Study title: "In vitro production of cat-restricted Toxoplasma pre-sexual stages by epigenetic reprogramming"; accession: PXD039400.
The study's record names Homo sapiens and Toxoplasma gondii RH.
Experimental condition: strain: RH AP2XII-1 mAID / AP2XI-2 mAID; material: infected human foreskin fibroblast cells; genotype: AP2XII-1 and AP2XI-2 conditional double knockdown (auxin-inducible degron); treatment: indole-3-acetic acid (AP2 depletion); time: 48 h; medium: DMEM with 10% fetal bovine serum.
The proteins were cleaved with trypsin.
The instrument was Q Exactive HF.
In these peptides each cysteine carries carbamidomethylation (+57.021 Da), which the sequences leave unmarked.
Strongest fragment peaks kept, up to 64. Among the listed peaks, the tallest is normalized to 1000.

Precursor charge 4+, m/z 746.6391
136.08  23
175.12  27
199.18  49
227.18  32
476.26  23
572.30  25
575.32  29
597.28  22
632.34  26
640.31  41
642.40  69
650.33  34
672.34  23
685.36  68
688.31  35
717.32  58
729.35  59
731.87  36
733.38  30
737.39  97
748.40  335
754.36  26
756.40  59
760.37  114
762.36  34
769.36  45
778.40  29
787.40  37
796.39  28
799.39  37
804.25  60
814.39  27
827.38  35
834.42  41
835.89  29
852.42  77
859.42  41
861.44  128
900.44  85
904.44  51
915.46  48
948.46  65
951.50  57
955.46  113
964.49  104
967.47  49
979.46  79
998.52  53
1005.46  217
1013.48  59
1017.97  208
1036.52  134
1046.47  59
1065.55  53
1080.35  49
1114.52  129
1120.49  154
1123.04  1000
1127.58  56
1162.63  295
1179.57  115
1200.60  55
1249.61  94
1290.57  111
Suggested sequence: LLATGGLLPLGAHVQHDGLDGSDGGGETGLR
Posterior probability: 0.90
Modifications: none
Chemical formula: C127H207N39O44
Monoisotopic mass: 2982.5159 Da
Precursor error: +3.8 ppm
Backbone bonds with an ion: 11 of 30
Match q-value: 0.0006
Explained peaks:
  1123.04 y23 2+
  1005.46 y11
  1017.97 y21 2+
  1120.49 y12
  1114.52 y23-NH3 2+
  1179.57 y24 2+
  1290.57 y14
  729.35 y8-NH3
  199.18 a2
  227.18 b2
  575.32 y5
  835.89 y17 2+
  175.12 y1
  632.34 y6
  672.34 y7-NH3
  476.26 PLGAH internal